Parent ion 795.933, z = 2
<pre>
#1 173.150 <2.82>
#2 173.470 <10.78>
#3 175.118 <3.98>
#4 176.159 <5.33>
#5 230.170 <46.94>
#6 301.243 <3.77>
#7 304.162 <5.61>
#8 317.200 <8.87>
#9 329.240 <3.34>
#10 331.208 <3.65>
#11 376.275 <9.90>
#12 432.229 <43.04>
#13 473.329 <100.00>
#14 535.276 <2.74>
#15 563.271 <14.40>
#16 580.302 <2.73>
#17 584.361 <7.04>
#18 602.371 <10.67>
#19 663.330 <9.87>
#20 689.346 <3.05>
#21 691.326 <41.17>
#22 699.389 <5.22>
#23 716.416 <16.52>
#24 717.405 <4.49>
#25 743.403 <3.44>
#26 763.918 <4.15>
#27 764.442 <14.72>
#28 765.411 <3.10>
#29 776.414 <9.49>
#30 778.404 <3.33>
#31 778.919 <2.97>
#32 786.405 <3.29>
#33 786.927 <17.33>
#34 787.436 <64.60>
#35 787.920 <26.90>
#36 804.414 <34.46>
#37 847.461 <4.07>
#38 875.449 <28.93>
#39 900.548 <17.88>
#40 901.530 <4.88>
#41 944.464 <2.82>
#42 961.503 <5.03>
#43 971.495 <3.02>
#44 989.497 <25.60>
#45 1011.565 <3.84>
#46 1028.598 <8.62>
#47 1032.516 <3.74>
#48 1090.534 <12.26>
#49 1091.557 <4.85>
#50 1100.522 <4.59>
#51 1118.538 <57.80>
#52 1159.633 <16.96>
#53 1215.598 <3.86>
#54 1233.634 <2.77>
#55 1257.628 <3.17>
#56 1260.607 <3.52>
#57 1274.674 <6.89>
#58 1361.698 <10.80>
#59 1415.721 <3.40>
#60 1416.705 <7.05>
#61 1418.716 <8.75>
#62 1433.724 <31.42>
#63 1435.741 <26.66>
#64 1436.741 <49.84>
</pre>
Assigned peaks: 376.275 y1+, 473.329 y2+, 602.371 y3+, 716.416 y4+, 900.548 y6+, 1028.598 y7+, 1159.633 y8+, 1274.674 y9+, 317.200 b1+, 432.229 b2+, 563.271 b3+, 691.326 b4+, 804.414 b5+, 875.449 b6+, 989.497 b7+, 1118.538 b8+, 1215.598 b9+, 584.361 y3-H2O+, 699.389 y4-NH3+, 1011.565 y7-NH3+, 1257.628 y9-NH3+, 786.405 b5-H2O+, 971.495 b7-H2O+, 1100.522 b8-H2O+, 535.276 a3+, 663.330 a4+, 776.414 a5+, 847.461 a6+, 961.503 a7+, 1090.534 a8+, 786.927 p-H2O++, 230.170 tag ion
Plausible peptides: {"(tmt)-SDMQLANEPK(tmt)": "99%"}
Modified residues: a TMT 6/10/11-plex tag on the N-terminus and a TMT 6/10/11-plex tag on K10
Molecular formula: C62[13C]8H117N15[15N]2O22S
Matched intensity: 64%
Backbone bonds with an ion: 9 of 9
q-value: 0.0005
Source protein: ALA-interacting subunit (CHLRE_06g278300v5, A0A2K3DPF9)
Taxon: Chlamydomonas reinhardtii
Neutral mass: 1589.851 Da

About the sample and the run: Sample from Chlamydomonas reinhardtii. Sample conditions: material: extracellular vesicles from culture medium. Enzyme: trypsin. The measurements used Orbitrap Fusion as the mass spectrometer and HCD for fragmentation.